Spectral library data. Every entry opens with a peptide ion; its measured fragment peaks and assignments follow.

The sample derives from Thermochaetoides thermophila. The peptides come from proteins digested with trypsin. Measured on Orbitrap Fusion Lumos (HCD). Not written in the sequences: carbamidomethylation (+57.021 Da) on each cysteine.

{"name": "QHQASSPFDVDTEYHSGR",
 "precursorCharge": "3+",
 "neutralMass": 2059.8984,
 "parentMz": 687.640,
 "peaks": [[187.107, 7, "int(DV-CO)"], [215.102, 5, "int(DV)"], [217.133, 11, "int(PF-CO)"], [220.119, 11], [221.103, 21], [228.619, 8, "y4²⁺"], [231.097, 6, "int(TE)"], [232.140, 10, "y2"], [245.128, 5, "int(PF)"], [248.114, 29, "b2-H2O"], [249.098, 53, "b2-NH3"], [266.124, 22, "b2"], [287.134, 5, "int(QAS)"], [301.129, 5, "int(YH)"], [310.150, 9, "y5²⁺"], [319.172, 28, "y3"], [359.666, 6, "b7-H2O²⁺"], [360.155, 46, "b7-NH3²⁺"], [376.172, 11, "b3-H2O"], [377.156, 26, "b3-NH3"], [394.182, 10, "b3"], [425.195, 23, "y7²⁺"], [447.211, 6, "b4-H2O"], [448.193, 21, "b4-NH3"], [456.231, 38, "y4"], [482.708, 14, "y8²⁺"], [490.714, 14, "b9-H2O²⁺"], [517.215, 9], [532.243, 10, "y9²⁺"], [535.227, 6, "b5-NH3"], [574.250, 10, "int(PFDVD)"], [585.253, 8], [586.238, 13], [589.757, 5, "y10²⁺"], [600.775, 5], [603.263, 20], [604.249, 17], [619.294, 57, "y5"], [621.274, 20, "b6-H2O"], [622.262, 14, "b6-NH3"], [639.284, 13, "b6"], [646.352, 5], [675.963, 9], [681.636, 12, "prec-H2O³⁺"], [681.969, 18, "prec-NH3³⁺"], [703.308, 5, "y12-NH3²⁺"], [711.817, 26, "y12²⁺"], [748.336, 31, "y6"], [755.334, 12, "y13²⁺"], [799.351, 6], [834.370, 5, "y15²⁺"], [834.872, 7, "y15²⁺+i"], [849.384, 57, "y7"], [889.391, 8, "y16-H2O²⁺"], [889.887, 13, "y16-NH3²⁺"], [946.396, 9, "y8-H2O"], [964.410, 100, "y8"], [980.422, 20, "b9-H2O"], [981.413, 24, "b9-NH3"], [1063.479, 34, "y9"], [1178.505, 44, "y10"], [1194.530, 5], [1325.574, 17, "y11"], [1422.628, 12, "y12"]]}
Match confidence: confident, 99%

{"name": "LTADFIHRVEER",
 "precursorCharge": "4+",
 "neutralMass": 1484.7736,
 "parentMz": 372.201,
 "peaks": [[183.076, 4], [183.149, 10], [185.165, 3], [187.086, 36], [187.096, 4], [187.108, 4], [187.144, 6, "a2"], [197.129, 6, "b2-H2O"], [199.181, 5], [201.123, 7], [211.143, 3], [213.123, 3], [215.139, 14, "b2"], [226.117, 5], [230.129, 32, "y5³⁺"], [233.149, 6], [235.108, 4], [235.120, 3], [243.133, 10], [243.655, 39], [258.123, 18, "y4-NH3²⁺"], [259.092, 3], [259.140, 4], [273.127, 5], [273.213, 4], [274.187, 4], [276.167, 13], [282.181, 5], [285.009, 11], [286.010, 17], [301.207, 9], [304.161, 12, "y2"], [331.209, 8], [337.151, 4], [344.249, 4], [345.195, 3], [354.884, 4], [355.070, 10], [355.161, 5], [356.071, 31], [357.068, 4], [359.241, 4], [365.219, 3], [389.251, 13], [401.286, 4], [404.707, 6, "y6-NH3²⁺"], [413.220, 8, "y6²⁺"], [457.297, 12], [458.307, 8], [469.277, 7], [469.762, 6, "y7²⁺"], [486.303, 100], [511.324, 5], [532.273, 5, "y4"], [543.297, 16, "y8²⁺"], [570.382, 7], [586.366, 4], [587.366, 6], [588.370, 7], [590.372, 8], [600.809, 22, "y9²⁺"], [636.328, 9, "y10²⁺"], [671.344, 3, "y5-NH3"], [1120.568, 3]]}
Match confidence: confident, 99%

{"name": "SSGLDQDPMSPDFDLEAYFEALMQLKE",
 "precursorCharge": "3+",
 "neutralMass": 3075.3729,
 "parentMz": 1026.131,
 "peaks": [[201.123, 13], [213.087, 20, "int(DP)"], [214.082, 13, "b3-H2O"], [232.093, 15, "b3"], [242.186, 32, "int(LK)"], [243.134, 18, "int(LE)"], [244.093, 11, "int(DQ)"], [259.129, 13, "y2-NH3"], [260.106, 31, "int(MQ)"], [276.155, 100, "y2"], [277.118, 26, "int(FE)"], [283.144, 18, "int(YF-CO)"], [311.139, 15, "int(YF)"], [314.171, 15, "int(LEA)"], [316.132, 15, "int(PMS)"], [317.182, 18, "a4"], [345.176, 13, "b4"], [348.155, 24, "int(FEA)"], [359.120, 14, "int(DQD)"], [360.155, 13, "int(PDF)"], [373.191, 30, "int(LMQ)"], [389.240, 38, "y3"], [440.181, 11, "int(YFE)"], [460.203, 18, "b5"], [475.182, 74, "int(PDFD)"], [499.287, 18, "y4-H2O"], [500.272, 18, "y4-NH3"], [511.217, 14, "int(EAYF)"], [517.297, 32, "y4"], [529.223, 17], [560.271, 13, "a6"], [562.214, 25], [570.251, 11, "b6-H2O"], [588.264, 29, "b6"], [648.338, 62, "y5"], [675.291, 10, "a7"], [685.278, 20, "b7-H2O"], [686.269, 10], [703.288, 74, "b7"], [717.308, 36, "int(PDFDLE)"], [761.422, 27, "y6"], [788.344, 20], [790.307, 41], [804.340, 20], [832.458, 38, "y7"], [903.383, 12, "a9"], [904.388, 13, "a9+i"], [931.380, 40, "b9"], [961.501, 48, "y8"], [982.389, 12], [1000.402, 27, "b10-H2O"], [1018.413, 87, "b10"], [1032.431, 19], [1033.432, 19], [1103.469, 15], [1108.569, 63, "y9"], [1230.495, 10, "b12"], [1271.631, 40, "y10"], [1342.668, 26, "y11"], [1343.669, 26, "y11+i"], [1377.562, 13, "b13"], [1471.710, 16, "y12"], [1492.585, 44, "b14"], [1805.745, 17, "b17"]]}
Match confidence: confident, 99%